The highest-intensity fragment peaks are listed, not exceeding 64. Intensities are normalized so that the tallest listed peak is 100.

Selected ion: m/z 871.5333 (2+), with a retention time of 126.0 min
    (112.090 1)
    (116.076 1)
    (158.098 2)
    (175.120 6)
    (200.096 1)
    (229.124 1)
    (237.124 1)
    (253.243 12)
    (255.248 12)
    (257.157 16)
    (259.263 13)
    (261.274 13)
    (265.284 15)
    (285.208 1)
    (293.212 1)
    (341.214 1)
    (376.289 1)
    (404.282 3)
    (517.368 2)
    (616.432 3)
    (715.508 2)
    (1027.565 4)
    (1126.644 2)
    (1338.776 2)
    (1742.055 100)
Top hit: (tmtpro)-VLVVGGGIAGLGAAQR [90%]
Modified residues: a TMTpro tag on the N-terminus
Chemical formula: C71[13C]7H137N21[15N]2O21
Calculated monoisotopic mass: 1741.0535 Da
Mass error: -0.8 ppm
Explained intensity: 57%
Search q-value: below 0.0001
Precursor neutral mass: 1741.052 Da
Fragment ions: 175.120 y_1 +R, 1027.565 y_12, 1126.644 y_13 +V, 1338.776 y_15 +LV, 404.282 b_1 +(tmtpro)-V, 517.368 b_2 +L, 616.432 b_3 +V, 715.508 b_4 +V, 376.289 a_1, 1742.055 p

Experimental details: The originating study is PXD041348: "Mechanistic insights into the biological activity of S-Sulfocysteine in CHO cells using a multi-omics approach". The specimen is from Cricetulus griseus. Sample details: run type: fraction series; strain: CHO-K1 GS; material: cells; extract: tryptic peptides, high pH reversed-phase fraction; fraction: fraction 4. Peptides were generated by digestion with trypsin. The data come from timsTOF Pro.